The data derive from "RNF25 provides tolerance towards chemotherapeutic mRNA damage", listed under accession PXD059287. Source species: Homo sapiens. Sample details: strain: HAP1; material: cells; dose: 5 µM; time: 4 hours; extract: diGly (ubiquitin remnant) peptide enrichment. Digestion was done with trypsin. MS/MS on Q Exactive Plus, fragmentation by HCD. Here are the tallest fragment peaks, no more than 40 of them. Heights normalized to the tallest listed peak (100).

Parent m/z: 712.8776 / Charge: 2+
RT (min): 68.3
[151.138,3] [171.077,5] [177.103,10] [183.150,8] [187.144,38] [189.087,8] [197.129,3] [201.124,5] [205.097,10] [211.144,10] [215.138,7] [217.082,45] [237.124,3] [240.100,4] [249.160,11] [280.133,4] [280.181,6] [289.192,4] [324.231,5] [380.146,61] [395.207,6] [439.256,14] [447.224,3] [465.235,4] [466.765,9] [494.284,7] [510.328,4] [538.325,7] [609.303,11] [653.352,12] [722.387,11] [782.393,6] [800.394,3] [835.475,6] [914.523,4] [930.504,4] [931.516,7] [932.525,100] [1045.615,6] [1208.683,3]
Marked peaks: {"y1": 151.138, "internal IP-CO": 183.150, "a2": 189.087, "internal IP": 211.144, "b2": 217.082, "y2": 280.181, "internal IPL": 324.231, "b3": 380.146, "y3": 395.207, "internal PLLD": 439.256, "y8^2": 466.765, "internal PLLDV": 538.325, "y5": 609.303, "y11-H2O^2": 653.352, "y6": 722.387, "y7": 835.475, "y8-H2O": 914.523, "y8": 932.525, "y9": 1045.615, "y10": 1208.683}
Best candidate: TDYIPLLDVDEK[Label:2H(4)]
Estimated confidence: firm, 99%
Theoretical neutral mass: 1423.7384 Da
Intensity explained: 70%
Bonds covered: 9 of 11
Measured neutral mass: 1423.741 Da
Residues the ladder does not order: T1-D2, D8-V9